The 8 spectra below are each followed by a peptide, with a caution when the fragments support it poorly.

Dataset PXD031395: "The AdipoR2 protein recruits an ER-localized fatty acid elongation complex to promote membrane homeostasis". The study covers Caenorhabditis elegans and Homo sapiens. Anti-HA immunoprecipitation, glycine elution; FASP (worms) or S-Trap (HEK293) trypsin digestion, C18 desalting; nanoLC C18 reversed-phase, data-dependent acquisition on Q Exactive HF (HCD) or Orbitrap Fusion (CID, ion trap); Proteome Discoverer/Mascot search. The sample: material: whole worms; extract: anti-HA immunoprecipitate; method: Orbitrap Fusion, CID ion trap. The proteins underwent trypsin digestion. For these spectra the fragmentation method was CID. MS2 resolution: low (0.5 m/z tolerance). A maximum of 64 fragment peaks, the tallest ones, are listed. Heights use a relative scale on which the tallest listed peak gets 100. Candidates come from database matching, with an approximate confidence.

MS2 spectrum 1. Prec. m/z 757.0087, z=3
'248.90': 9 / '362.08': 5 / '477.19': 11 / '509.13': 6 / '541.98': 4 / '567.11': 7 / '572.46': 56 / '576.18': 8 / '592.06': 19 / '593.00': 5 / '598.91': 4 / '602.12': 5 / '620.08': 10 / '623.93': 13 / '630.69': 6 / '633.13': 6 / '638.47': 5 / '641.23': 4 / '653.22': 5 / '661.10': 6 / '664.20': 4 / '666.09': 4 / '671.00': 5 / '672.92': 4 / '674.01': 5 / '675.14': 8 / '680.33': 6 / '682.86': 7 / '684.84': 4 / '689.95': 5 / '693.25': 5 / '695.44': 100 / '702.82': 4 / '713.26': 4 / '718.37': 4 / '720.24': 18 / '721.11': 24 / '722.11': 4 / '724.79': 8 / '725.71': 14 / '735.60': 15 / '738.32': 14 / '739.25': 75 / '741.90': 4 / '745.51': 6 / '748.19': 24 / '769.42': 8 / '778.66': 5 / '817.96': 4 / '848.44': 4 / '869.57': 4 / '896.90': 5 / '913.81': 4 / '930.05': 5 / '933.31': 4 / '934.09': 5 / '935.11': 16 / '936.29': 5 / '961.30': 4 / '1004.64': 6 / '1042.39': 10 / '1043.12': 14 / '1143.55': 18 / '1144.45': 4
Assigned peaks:
- y7, 720.24
- y14^2, 738.32
- y20^2, 1042.39
- b14^2, 724.79
- b16^2, 817.96
Best match: ALPASQSHSSFAC(+45.99)DVSNADSVK via the M+2 peak
ID confidence: 50%
Alternative assignments: none close

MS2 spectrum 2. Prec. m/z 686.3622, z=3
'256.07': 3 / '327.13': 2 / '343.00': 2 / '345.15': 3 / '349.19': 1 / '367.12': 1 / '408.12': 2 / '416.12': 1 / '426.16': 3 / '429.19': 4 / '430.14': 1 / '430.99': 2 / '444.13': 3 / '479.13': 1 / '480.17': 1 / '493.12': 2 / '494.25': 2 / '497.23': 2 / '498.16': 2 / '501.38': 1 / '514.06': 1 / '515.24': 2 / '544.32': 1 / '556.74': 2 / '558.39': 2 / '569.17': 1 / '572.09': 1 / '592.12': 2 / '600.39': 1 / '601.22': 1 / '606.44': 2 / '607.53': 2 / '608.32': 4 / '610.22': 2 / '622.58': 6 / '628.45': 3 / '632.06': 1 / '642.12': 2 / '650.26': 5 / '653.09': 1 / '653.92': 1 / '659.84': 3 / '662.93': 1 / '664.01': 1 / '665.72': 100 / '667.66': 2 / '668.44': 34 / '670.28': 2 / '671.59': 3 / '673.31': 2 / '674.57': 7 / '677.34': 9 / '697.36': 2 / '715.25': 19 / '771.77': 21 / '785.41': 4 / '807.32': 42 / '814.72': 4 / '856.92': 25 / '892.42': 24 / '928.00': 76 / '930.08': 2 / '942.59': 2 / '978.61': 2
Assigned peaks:
- y11^2, 608.32
- y12^2, 665.72
- y13^2, 715.25
- y14^2, 771.77
- y16^2, 856.92
- y17^2, 892.42
- y18^2, 928.00
- b4, 345.15
- b5, 444.13
- b7, 628.45
- b3-H2O, 256.07
- b5-H2O, 426.16
- y15^2 or b16^2, 807.32
Best match: TTAAVALVDVN(+0.98)PEDKSALNK
ID confidence: 50%
Alternative assignments: TTAAVALVDVNPEDKSALN(+0.98)K (30%)
The peaks do not settle the modification site.

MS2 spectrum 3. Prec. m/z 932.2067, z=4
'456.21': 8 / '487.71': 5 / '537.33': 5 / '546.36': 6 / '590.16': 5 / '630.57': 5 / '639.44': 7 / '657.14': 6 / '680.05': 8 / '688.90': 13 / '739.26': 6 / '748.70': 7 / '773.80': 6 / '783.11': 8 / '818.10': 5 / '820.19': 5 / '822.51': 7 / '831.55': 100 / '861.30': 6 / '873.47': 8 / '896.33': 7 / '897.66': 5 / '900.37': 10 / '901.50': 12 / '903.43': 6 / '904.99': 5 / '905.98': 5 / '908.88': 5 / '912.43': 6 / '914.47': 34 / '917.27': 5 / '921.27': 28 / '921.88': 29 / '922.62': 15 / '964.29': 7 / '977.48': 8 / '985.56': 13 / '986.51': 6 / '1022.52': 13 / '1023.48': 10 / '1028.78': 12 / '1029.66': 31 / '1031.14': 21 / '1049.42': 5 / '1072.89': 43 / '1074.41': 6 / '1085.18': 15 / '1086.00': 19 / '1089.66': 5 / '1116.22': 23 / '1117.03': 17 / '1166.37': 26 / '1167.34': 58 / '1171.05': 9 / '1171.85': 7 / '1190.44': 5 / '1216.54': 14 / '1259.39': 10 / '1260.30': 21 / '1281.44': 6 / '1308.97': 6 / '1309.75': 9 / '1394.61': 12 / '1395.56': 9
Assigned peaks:
- y5, 590.16
- y18^2, 985.56
- y20^2, 1072.89
- y21^2, 1116.22
- y23^2, 1216.54
- y30^3, 1031.14
- y34^3, 1171.05
- b14, 1394.61
- b5-NH3, 456.21
- b23^2 or y22^2, 1166.37
Best match: QSSGLYSLSSVVSVTSSSQPVTC(+45.99)NVAHPATN(+0.98)TKVDK
ID confidence: 65%
Alternative assignments: QSSGLYSLSSVVSVTSSSQPVTC(+45.99)N(+0.98)VAHPATNTKVDK (20%); QSSGLYSLSSVVSVTSSSQ(+0.98)PVTC(+45.99)NVAHPATNTKVDK (10%)
The peaks do not settle the modification site.

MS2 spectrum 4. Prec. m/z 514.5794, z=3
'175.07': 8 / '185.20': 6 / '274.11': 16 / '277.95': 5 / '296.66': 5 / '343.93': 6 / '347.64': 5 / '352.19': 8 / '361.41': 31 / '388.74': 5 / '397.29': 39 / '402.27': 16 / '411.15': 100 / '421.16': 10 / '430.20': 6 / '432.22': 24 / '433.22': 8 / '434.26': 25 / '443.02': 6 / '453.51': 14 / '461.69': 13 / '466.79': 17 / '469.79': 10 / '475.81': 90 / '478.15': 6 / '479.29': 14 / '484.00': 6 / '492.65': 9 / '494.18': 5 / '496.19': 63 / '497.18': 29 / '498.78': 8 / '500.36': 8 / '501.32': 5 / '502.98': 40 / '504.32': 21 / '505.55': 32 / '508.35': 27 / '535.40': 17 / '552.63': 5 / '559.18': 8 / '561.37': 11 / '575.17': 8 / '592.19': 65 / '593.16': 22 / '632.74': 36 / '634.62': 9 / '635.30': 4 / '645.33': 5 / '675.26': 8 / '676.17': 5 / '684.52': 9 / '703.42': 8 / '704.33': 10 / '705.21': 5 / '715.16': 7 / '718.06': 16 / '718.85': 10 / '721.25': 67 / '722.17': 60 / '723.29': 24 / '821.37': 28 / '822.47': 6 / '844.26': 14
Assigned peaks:
- y1, 175.07
- y2, 274.11
- y3, 421.16
- y5, 592.19
- y5^2, 296.66
- y6, 721.25
- y8^2, 492.65
- b4, 430.20
- b5, 559.18
- b7, 821.37
- b8^2, 475.81
- b9^2, 504.32
- b10^2, 561.37
- b11^2, 634.62
- b12^2, 684.52
- y5-NH3, 575.17
- b8-H2O^2, 466.79
- b12-H2O^2, 675.26
- y6^2 or b6^2, 361.41
- b7^2 or y7^2, 411.15
- y5 M+1, 593.16
- b7 M+1, 822.47
Best match: KN(+0.98)GEEYVEGNFVR
ID confidence: 95%
Alternative assignments: none close
Elemental formula: C67H100N18O24
Explained intensity: 46%

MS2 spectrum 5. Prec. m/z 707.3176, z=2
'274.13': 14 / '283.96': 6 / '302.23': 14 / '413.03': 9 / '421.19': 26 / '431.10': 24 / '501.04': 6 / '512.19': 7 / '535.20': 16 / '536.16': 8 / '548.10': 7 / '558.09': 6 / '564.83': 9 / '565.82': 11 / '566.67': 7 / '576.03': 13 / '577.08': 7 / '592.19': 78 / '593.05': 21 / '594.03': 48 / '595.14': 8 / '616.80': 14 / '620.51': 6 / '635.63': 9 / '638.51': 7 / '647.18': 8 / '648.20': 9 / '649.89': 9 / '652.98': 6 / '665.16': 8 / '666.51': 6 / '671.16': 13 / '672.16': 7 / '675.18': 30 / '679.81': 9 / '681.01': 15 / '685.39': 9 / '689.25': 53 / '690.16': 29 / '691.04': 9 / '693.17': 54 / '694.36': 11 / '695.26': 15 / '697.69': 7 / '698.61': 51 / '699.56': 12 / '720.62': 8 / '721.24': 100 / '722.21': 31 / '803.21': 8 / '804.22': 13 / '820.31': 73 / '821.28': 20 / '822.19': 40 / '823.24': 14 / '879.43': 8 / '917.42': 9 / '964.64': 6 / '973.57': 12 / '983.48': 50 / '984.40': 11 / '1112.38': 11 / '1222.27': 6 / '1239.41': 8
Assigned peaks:
- y2, 274.13
- y3, 421.19
- y4, 535.20
- y5, 592.19
- y6, 721.24
- y7, 820.31
- y8, 983.48
- y9, 1112.38
- y11^2, 649.89
- b4, 431.10
- b5, 594.03
- b6, 693.17
- b7, 822.19
- b8, 879.43
- b11, 1239.41
- b3-H2O, 283.96
- b4-H2O, 413.03
- b5-H2O, 576.03
- b6-H2O, 675.18
- b7-H2O, 804.22
- b11-NH3, 1222.27
- a6, 665.16
- precursor-H2O^2, 698.61
- y5 M+1, 593.05
- b5 M+1, 595.14
- b6 M+1, 694.36
- y6 M+1, 722.21
- y7 M+1, 821.28
- b7 M+1, 823.24
- y8 M+1, 984.40
Best match: N(+0.98)GEEYVEGNFVR
ID confidence: 98%
Alternative assignments: none close
Elemental formula: C61H88N16O23
Explained intensity: 69%

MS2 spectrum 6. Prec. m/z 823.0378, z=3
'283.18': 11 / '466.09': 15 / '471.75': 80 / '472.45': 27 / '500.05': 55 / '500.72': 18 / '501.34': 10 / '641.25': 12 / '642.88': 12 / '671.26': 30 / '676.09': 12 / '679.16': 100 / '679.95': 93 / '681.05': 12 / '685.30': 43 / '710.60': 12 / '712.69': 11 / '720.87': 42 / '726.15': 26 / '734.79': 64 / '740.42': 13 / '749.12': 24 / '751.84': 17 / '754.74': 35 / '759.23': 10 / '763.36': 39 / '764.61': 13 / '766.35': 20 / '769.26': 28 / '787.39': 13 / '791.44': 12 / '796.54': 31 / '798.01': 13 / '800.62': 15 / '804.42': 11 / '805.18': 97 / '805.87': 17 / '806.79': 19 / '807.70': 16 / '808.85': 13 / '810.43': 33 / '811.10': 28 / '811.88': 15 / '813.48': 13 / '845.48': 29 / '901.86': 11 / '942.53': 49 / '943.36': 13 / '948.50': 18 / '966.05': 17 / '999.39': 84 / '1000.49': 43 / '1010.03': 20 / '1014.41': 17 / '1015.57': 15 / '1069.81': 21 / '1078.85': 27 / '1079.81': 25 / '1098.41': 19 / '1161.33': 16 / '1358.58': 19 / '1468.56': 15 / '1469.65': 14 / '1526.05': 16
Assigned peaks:
- y8, 845.48
- y9, 942.53
- y9^2, 471.75
- y10, 999.39
- y11, 1098.41
- y12^2, 642.88
- y15^2, 806.79
- y19^2, 1014.41
- y20^2, 1078.85
- b6, 740.42
- b11^2, 685.30
- b12, 1468.56
- b12^2, 734.79
- b13^2, 763.36
- b21^2, 1161.33
- y5-H2O, 501.34
- b17-H2O^2, 966.05
- a2, 283.18
- y9 M+1, 943.36
- y10 M+1, 1000.49
- b12 M+1, 1469.65
Best match: YFEN(+0.98)GKDVNDWVGPPNDN(+0.98)GVTK
ID confidence: 70%
Alternative assignments: YFEN(+0.98)GKDVNDWVGPPN(+0.98)DNGVTK (10%)
The peaks do not settle the modification site.
Organism: Homo sapiens

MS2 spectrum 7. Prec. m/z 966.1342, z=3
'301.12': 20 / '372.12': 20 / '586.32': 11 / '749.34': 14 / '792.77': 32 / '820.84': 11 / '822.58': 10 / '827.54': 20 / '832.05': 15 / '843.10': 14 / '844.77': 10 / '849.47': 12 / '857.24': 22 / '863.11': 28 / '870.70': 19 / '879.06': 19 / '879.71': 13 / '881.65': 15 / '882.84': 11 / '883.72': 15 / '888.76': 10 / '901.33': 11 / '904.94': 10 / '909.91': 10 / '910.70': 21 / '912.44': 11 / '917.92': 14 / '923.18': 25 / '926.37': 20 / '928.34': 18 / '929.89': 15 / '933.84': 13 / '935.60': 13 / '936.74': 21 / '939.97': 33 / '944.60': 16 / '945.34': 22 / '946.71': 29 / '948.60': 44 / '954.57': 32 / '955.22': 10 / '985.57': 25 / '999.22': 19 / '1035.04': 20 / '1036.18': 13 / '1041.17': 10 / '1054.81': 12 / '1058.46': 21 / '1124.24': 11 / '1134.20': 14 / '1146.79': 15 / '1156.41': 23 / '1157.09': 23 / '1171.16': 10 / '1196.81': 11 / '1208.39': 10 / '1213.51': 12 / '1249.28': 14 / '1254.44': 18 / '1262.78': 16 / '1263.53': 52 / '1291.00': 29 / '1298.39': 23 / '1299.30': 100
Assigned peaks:
- y3, 301.12
- y4, 372.12
- y8, 827.54
- y9, 926.37
- y12, 1254.44
- y16^2, 820.84
- y17^2, 849.47
- b13^2, 749.34
- b14^2, 792.77
- b16^2, 879.06
- b17^2, 928.34
- b18^2, 985.57
- b19^2, 1035.04
- b23^2, 1262.78
- b24^2, 1298.39
Best match: NHKEEMSQLTGQNSGDVNVEINVAPGK via the M+1 peak
ID confidence: 85%
Alternative assignments: none close
Elemental formula: C119H195N37O45S
Explained intensity: 23%
Organism: Homo sapiens

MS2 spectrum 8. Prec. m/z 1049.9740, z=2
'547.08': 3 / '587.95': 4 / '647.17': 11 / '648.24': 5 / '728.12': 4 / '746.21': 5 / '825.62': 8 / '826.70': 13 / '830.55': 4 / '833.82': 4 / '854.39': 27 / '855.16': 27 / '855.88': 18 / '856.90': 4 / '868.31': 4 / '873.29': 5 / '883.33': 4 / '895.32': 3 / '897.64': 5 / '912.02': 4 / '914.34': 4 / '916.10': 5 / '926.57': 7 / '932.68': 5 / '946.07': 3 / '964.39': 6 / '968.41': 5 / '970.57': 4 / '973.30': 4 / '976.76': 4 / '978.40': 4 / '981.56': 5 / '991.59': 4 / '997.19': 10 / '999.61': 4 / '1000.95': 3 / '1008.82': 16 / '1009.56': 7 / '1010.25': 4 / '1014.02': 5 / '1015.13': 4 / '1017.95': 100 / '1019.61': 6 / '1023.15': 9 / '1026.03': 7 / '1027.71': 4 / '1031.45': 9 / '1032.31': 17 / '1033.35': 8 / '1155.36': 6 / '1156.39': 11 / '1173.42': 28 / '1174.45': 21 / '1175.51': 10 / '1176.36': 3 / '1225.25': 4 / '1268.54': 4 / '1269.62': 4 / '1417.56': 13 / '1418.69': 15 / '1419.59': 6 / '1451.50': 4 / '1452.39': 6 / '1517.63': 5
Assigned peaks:
- y6, 647.17
- y7, 746.21
- y8, 883.33
- y9, 997.19
- y11, 1155.36
- y12, 1268.54
- y13, 1417.56
- b13, 1451.50
- y6 M+1, 648.24
- y12 M+1, 1269.62
Best match: SFAM(+15.99)EVC(+45.99)LTGNHVTAQEAK via the M+1 peak
ID confidence: 80%
Alternative assignments: SFAM(+15.99)EVC(+45.99)LTGN(+0.98)HVTAQEAK (5%)
Either deamidation, or the instrument picked a heavier isotope.
Organism: Caenorhabditis elegans